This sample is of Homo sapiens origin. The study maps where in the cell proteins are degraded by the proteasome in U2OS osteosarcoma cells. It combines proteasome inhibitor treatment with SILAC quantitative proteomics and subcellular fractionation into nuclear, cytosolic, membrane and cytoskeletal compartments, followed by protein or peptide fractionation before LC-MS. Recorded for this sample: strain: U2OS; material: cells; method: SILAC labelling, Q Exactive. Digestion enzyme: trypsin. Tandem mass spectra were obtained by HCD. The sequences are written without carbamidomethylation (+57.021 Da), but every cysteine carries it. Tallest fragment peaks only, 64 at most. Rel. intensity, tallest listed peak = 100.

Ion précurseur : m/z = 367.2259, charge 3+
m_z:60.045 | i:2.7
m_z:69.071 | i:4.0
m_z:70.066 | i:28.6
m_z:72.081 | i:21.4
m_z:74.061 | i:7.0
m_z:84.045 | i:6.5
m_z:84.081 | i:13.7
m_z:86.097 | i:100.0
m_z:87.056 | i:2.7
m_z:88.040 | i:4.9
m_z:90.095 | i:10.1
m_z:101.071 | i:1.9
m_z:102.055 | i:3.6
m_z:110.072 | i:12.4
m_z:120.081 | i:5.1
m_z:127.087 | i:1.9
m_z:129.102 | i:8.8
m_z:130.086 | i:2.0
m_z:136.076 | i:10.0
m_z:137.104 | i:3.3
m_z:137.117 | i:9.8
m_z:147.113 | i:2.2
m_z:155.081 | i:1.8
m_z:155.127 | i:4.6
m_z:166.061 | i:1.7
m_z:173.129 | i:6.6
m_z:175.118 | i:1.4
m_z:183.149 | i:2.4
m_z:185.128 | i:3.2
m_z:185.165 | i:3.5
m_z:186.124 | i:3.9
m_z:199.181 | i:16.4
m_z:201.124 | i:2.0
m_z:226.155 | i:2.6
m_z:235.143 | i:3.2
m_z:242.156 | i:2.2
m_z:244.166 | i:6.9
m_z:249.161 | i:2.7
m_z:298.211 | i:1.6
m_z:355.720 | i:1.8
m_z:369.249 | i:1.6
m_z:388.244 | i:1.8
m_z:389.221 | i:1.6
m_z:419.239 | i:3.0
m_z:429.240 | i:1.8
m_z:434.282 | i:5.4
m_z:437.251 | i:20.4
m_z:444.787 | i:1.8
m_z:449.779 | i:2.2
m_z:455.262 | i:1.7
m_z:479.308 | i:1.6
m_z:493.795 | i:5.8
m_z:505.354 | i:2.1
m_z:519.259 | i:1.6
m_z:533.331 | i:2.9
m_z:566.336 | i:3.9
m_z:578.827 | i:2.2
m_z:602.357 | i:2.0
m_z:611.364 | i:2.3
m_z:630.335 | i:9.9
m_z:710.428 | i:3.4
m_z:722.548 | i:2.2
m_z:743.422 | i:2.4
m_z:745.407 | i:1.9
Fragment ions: imm(P) (70.066) | imm(V) (72.081) | y1^2+ (74.061) | imm(K-NH3) (84.081) | imm(L/I) (86.097) | imm(N) (87.056) | y1-H2O (129.102) | y1-NH3 (130.086) | imm(Y) (136.076) | y1 (147.113) | a2 (199.181) | y2-H2O (226.155) | y2 (244.166) | y6^2+ (355.720) | internal YVR (419.239) | y7^2+ (437.251) | y4 (455.262) | y8^2+ (493.795) | y5 (611.364) | y6 (710.428)
Putative peptide: LIYVRPNPK [confident, 99%]
PTMs: none
Monoisotopic mass: 1098.6550 Da
Precursor error: +0.8 ppm
Matched intensity: 63%
Bonds covered: 7 of 8
Taxon: Homo sapiens
Order taken from the database: P6-N7